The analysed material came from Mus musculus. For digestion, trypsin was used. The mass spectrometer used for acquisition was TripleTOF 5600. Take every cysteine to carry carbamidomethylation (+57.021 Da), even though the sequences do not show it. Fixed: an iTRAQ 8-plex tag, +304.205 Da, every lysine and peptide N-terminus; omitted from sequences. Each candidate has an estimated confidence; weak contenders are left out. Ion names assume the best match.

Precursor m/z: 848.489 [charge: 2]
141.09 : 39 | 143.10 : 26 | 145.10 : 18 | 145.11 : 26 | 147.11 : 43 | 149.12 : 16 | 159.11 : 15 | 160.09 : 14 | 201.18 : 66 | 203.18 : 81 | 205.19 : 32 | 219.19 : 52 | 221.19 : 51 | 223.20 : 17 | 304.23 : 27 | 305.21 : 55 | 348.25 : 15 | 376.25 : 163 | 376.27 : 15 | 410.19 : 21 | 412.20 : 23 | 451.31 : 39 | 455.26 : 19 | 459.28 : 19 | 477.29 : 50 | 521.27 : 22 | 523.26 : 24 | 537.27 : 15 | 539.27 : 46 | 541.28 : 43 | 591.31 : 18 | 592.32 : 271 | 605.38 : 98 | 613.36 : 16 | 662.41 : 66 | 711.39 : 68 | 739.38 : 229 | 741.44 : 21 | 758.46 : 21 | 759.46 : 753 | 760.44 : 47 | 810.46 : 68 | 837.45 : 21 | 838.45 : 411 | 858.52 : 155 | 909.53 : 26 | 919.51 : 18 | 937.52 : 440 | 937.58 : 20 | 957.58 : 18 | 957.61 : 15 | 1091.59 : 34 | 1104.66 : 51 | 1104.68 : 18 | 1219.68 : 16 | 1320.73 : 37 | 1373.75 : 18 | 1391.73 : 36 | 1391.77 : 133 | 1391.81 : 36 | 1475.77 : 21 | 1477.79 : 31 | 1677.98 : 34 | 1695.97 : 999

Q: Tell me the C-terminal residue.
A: Lysine (K)

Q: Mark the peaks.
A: whole tag = 305.21 | a1 = 348.25 | b1 = 376.25 | y1 = 451.31 | b2-H2O = 459.28 | b2 = 477.29 | b3 = 592.32 | y3 = 605.38 | y4 = 662.41 | a4 = 711.39 | b4 = 739.38 | y5 = 759.46 | a5 = 810.46 | b5 = 838.45 | y6 = 858.52 | a6 = 909.53 | b6-H2O = 919.51 | b6 = 937.52 | y7 = 957.58 | b8 = 1091.59 | y8 = 1104.66 | y9 = 1219.68 | y10 = 1320.73 | prec = 1695.97

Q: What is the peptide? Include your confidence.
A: ATDFVVPGPGK
Est. probability: 0.99

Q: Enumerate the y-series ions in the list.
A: y1, y3, y4, y5, y6, y7, y8, y9 and y10.

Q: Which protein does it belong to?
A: Isocitrate dehydrogenase [NADP] cytoplasmic (Idh1, O88844), residues 141 to 151.

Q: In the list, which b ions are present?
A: b1, b2, b3, b4, b5, b6 and b8.

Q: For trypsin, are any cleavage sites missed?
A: There are none.